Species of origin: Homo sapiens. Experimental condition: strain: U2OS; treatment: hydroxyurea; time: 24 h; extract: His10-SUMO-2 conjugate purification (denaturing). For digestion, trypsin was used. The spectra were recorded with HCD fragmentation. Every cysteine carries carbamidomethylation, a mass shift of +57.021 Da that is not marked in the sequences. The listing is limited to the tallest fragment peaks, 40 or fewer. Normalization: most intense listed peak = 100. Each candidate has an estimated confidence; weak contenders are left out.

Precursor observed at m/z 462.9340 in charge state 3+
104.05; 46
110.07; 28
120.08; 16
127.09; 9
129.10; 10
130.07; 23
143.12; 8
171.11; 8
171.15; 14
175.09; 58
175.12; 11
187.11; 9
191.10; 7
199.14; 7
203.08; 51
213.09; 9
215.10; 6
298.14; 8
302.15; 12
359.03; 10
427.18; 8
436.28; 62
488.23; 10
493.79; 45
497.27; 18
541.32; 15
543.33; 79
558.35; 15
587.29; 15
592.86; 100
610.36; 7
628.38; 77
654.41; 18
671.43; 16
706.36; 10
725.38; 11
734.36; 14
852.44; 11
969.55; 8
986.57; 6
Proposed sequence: MAVVDTVIGGRLR
How sure: 0.99
Modifications: none
Mass error: -0.8 ppm
Cleavages seen: 8 of 12
Protein: Lethal(3)malignant brain tumor-like protein 2 (L3MBTL2, Q969R5)
Measured neutral mass: 1385.780 Da
Order not shown by the fragments: T6-V7, G9-L12
Peak labels:
175.12: y1
558.35: y5
671.43: y6
436.28: y8(2+)
986.57: y9
493.79: y9(2+)
543.33: y10(2+)
592.86: y11(2+)
628.38: y12(2+)
203.08: b2
302.15: b3
541.32: y5-NH3
654.41: y6-NH3
969.55: y9-NH3
175.09: a2
143.12: internal AV-CO
171.11: internal AV
171.15: internal VV-CO
187.11: internal VD-CO
199.14: internal VV
215.10: internal VD
104.05: imm M